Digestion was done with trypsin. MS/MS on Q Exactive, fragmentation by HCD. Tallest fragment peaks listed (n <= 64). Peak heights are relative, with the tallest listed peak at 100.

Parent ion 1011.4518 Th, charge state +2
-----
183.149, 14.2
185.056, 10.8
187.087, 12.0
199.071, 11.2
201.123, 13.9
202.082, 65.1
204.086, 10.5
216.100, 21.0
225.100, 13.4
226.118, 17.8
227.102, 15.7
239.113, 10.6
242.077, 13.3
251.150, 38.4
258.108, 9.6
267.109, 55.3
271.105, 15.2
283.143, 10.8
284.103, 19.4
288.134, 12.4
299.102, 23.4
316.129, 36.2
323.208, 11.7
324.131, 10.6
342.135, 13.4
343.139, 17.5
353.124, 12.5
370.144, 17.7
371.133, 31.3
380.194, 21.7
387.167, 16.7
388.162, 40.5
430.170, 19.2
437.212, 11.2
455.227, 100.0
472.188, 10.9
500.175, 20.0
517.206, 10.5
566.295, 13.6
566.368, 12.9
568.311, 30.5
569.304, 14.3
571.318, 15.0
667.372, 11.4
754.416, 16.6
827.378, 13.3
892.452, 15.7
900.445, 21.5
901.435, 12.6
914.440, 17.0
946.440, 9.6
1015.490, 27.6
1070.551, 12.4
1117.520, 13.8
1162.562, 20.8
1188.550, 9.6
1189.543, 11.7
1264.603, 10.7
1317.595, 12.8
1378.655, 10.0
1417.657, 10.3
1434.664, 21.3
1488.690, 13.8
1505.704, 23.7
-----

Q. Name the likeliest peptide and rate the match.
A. SNWEAGNTFTC(+57.02)SVLHEGL, probability 0.99

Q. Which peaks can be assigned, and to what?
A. 185.06 b2-NH3; 202.08 b2; 258.11 internal EAG; 324.13 internal HEG; 371.13 b3-NH3; 380.19 internal LHE; 387.17 internal WEA; 388.16 b3; 430.17 internal NWE; 437.21 y4-H2O; 455.23 y4; 500.18 b4-NH3; 517.21 b4; 568.31 y5; 667.37 y6; 754.42 y7; 914.44 y8; 1015.49 y9; 1162.56 y10; 1417.66 y13-NH3; 1434.66 y13; 1488.69 y14-NH3; 1505.70 y14

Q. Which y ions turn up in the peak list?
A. y4, y5, y6, y7, y8, y9, y10, y13 and y14.

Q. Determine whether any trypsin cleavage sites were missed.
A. No site was missed.

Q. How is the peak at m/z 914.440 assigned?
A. m/z 914.440, ion y8, the last 8 residues (CSVLHEGL), charge 1+.